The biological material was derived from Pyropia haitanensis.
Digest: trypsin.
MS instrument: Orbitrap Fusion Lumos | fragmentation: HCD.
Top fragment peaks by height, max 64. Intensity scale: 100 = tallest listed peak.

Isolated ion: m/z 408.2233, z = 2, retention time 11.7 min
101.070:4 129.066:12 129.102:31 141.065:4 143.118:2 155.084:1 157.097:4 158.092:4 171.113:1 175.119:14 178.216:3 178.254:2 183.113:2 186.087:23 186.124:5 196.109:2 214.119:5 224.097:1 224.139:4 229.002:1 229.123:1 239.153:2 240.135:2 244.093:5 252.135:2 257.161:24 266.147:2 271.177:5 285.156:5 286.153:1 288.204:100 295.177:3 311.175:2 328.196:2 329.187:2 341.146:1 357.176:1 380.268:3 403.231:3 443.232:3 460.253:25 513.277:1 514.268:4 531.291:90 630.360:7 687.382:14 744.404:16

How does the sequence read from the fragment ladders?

For the precursor at m/z 408.2233 in charge state 2+, the neutral mass is 814.432 Da.

The y series is read from the C-terminus and starts from water plus a proton (19.018):
y1 175.119: +156.101 = R
y2 288.204: +113.085 = L/I
y3 403.231: +115.027 = D
y4 460.253: +57.022 = G
y5 531.291: +71.038 = A
y6 630.360: +99.069 = V
y7 687.382: +57.022 = G
y8 744.404: +57.022 = G
Mass difference, last y ion to MH+: 71.04 = A

The b ions, taken from the N-terminus, build up from a proton (1.007):
b 129.066: +128.059 = possibly Q, or A + G (order not shown)
b 186.087: +57.021 = G
b 285.156: +99.069 = V

AGGVAGDLR is the matched peptide, and its calculated mass is 814.430 Da. Caveat: nothing in these steps tells L from I.

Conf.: 99%
Assignments: 175.119 y1 | 288.204 y2 | 403.231 y3 | 460.253 y4 | 531.291 y5 | 266.147 y5++ | 630.360 y6 | 687.382 y7 | 744.404 y8 | 129.066 b2 | 186.087 b3 | 285.156 b4 | 271.177 y2-NH3 | 443.232 y4-NH3 | 513.277 y5-H2O | 514.268 y5-NH3 | 101.070 a2 | 158.092 a3 | 257.161 a4 | 129.102 internal GV-CO | 143.118 internal VA-CO | 157.097 internal GV | 171.113 internal VA | 214.119 internal GGV | 244.093 internal AGD | 357.176 internal AGDL